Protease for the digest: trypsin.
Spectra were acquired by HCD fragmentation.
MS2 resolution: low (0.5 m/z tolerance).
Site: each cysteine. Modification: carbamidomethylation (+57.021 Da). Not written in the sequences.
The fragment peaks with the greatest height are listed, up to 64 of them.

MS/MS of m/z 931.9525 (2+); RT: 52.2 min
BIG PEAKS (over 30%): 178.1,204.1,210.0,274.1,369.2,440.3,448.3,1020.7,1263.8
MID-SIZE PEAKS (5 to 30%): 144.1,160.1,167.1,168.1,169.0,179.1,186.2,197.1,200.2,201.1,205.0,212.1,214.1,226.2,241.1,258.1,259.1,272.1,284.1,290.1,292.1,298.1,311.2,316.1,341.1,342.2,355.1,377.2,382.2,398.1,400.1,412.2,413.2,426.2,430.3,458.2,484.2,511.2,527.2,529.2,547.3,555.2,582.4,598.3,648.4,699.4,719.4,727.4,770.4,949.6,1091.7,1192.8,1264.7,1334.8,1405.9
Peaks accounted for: 377.2 -> y3 +TEK; 448.3 -> y4 +A; 547.3 -> y5 +V; 648.4 -> y6 +T; 719.4 -> y7 +A; 949.6 -> y9 +TE; 1020.7 -> y10 +A; 1091.7 -> y11 +A; 1192.8 -> y12 +T; 1263.8 -> y13 +A; 1334.8 -> y14 +A; 1405.9 -> y15 +A; 316.1 -> b3 +EEG; 458.2 -> b5 +AA; 529.2 -> b6 +A; 241.1 -> b2-H2O; 298.1 -> b3-H2O; 369.2 -> b4-H2O; 440.3 -> b5-H2O; 511.2 -> b6-H2O; 582.4 -> b7-H2O; 430.3 -> a5 or y4-H2O; 1264.7 -> y13 13C
Proposed peptides:
1) EEGAAAAATAATEATVATEK (confident)
Modifications: none | Calculated mass: 1861.8905 Da | Precursor error: -0.0 ppm | Share of listed intensity explained: 40%